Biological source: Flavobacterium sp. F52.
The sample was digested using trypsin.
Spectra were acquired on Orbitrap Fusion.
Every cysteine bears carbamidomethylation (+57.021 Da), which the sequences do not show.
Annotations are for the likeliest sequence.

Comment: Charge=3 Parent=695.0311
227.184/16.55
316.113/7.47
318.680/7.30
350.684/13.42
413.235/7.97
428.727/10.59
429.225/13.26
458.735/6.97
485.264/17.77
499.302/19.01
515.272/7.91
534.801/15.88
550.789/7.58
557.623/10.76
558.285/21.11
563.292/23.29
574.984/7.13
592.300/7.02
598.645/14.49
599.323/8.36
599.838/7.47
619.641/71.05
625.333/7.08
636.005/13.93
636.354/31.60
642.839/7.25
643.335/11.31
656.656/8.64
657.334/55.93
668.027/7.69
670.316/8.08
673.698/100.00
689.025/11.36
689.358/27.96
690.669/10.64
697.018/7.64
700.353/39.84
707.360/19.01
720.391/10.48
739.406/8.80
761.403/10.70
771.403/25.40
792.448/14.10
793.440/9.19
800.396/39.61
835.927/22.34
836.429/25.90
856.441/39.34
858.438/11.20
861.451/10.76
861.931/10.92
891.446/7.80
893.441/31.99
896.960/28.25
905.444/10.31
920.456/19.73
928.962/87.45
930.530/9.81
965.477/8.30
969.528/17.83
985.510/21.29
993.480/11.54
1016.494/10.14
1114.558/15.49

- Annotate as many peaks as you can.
    316.113 ADE internal
  318.680 y6-CH4SO 2+
  350.684 y6 2+
  413.235 b4
  428.727 y8 2+
  485.264 y9 2+
  534.801 y10 2+
  563.292 y5
  599.323 y11 2+
  619.641 y17 3+
  636.354 y6-CH4SO
  642.839 b12 2+
  643.335 b12 2+ M+1
  657.334 y18 3+
  673.698 precursor-CH4SO 3+
  689.025 precursor-H2O 3+
  689.358 precursor-NH3 3+
  700.353 y6
  707.360 y13 2+
  739.406 y14-CH4SO 2+
  771.403 y14 2+
  792.448 y8-CH4SO
  835.927 y15 2+
  836.429 y15 2+ M+1
  856.441 y8
  893.441 y16 2+
  896.960 y17-CH4SO 2+
  920.456 y17-NH3 2+
  928.962 y17 2+
  969.528 y9
  985.510 y18 2+
  1114.558 b10

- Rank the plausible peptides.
  ILADEKTDEVLGVHM(ox)IGAR
How sure: firm